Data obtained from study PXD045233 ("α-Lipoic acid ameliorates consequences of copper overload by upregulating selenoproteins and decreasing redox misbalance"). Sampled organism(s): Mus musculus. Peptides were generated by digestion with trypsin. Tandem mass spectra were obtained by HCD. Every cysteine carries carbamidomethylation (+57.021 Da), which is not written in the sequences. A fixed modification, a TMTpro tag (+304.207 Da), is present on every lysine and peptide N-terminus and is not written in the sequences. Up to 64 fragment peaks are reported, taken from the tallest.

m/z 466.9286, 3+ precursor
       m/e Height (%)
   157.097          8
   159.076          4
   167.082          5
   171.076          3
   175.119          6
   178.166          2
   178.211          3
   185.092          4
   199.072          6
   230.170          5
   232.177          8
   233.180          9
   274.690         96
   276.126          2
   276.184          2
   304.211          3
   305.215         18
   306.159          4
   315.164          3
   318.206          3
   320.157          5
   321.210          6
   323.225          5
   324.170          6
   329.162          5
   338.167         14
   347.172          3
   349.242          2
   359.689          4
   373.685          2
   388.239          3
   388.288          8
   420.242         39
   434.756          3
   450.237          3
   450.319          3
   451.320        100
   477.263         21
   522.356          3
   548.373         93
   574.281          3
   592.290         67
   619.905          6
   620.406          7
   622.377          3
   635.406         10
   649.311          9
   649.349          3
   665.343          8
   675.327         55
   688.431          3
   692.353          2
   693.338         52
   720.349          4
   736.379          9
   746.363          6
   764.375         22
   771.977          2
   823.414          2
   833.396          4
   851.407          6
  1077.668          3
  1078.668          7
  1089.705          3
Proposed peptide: N[Deamidated]GDTASPK (very strong, 99%)
Molecular formula: C47[13C]14H101N11[15N]4O21
Mass error: -0.6 ppm
Bonds covered: 7 of 7
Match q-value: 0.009
From protein: Protein disulfide-isomerase (P4hb, P09103)
Position in protein: 109-116
Taxon: Mus musculus
Neutral mass: 1397.764 Da
Residues the ladder does not order: none
Interpreted peaks: y1 at 451.320; y2 at 548.373; y2++ at 274.690; y3 at 635.406; y3++ at 318.206; b1 at 420.242; b2 at 477.263; b3 at 592.290; b4 at 693.338; b5 at 764.375; b6 at 851.407; y4-H2O at 688.431; b3-H2O at 574.281; b4-H2O at 675.327; b5-H2O at 746.363; b6-H2O at 833.396; a4 at 665.343; a5 at 736.379; a6 at 823.414; internal SP-CO at 157.097; internal AS at 159.076; internal SP-H2O at 167.082; internal SP at 185.092; whole tag at 305.215